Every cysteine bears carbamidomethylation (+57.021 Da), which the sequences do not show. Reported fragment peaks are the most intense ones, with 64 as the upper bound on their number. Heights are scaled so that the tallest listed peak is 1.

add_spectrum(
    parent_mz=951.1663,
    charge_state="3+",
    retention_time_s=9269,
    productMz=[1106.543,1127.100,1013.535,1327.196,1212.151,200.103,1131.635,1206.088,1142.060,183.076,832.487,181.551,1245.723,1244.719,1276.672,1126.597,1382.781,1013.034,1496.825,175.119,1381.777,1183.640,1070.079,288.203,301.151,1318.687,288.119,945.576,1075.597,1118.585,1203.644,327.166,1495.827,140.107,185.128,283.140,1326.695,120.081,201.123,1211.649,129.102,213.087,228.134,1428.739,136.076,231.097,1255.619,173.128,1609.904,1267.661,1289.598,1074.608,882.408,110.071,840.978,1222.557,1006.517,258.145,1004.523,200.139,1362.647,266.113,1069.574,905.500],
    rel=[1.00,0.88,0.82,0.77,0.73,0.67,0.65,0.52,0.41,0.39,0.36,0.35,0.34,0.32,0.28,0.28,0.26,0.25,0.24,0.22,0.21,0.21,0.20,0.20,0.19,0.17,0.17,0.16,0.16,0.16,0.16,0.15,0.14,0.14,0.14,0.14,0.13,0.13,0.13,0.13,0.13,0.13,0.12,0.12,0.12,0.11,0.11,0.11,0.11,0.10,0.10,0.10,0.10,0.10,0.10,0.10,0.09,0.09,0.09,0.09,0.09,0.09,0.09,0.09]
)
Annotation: 110.071 -> Imm-H, 175.119 -> y1, 183.076 -> b2-NH3, 200.103 -> b2, 283.140 -> b3-H2O, 288.119 -> internal-TEG, 288.203 -> y2, 301.151 -> b3, 832.487 -> y7, 945.576 -> y8, 1004.523 -> y18-NH3²⁺, 1013.034 -> y18²⁺, 1069.574 -> y19²⁺, 1070.079 -> y19²⁺ 13C, 1074.608 -> y9, 1126.597 -> y20²⁺, 1131.635 -> y10, 1211.649 -> y22²⁺, 1244.719 -> y11, 1245.723 -> y11 13C, 1267.661 -> y23-NH3²⁺, 1326.695 -> y24²⁺, 1381.777 -> y12, 1382.781 -> y12 13C, 1495.827 -> y13, 1496.825 -> y13 13C
Match: AQTEGINISEEALNHLGEIGTK[Propionyl]TTLR
Estimated confidence: 0.75
Close rivals: none
Measured neutral mass: 2850.477 Da

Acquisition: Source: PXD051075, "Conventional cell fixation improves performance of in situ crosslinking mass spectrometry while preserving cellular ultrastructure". Species listed for the study: Escherichia coli and Homo sapiens. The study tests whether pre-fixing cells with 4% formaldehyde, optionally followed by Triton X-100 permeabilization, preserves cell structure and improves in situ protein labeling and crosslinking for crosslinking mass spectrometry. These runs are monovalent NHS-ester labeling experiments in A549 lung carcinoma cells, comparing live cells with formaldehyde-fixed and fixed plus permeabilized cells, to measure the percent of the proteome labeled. Enzymatic digestion was performed using trypsin. Run on Orbitrap Eclipse, fragmented with HCD.